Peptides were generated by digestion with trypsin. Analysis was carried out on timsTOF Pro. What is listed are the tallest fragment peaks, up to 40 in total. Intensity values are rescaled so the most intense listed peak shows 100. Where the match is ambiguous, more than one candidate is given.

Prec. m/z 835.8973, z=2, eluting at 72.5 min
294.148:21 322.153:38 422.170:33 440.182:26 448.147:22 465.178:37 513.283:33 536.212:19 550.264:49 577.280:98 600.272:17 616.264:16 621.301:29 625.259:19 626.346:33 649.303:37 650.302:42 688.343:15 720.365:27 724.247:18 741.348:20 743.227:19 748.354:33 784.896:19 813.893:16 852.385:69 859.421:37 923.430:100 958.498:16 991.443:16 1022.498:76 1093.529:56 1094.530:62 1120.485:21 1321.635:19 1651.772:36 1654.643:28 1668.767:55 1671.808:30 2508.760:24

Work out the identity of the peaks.
294.15,y_2 +M[Oxidation]K
577.28,y_4 +PW
852.39,y_7 +STS
923.43,y_8 +A
1022.50,y_9 +V
1093.53,y_10 +A
1321.64,y_12 +DI
465.18,b_3 +WYD
649.30,b_5 +IA
748.35,b_6 +V
1094.53,b_10
513.28,y_4-CH4SO
958.50,y_9-CH4SO
322.15,a_2
621.30,a_5

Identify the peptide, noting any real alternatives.
WYDIAVASTSPWM[Oxidation]K
Match confidence: almost certain
Other contenders: none close

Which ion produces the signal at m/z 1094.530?
The peak at m/z 1094.530 is b_10: the first 10 residues (WYDIAVASTS), charge 1+.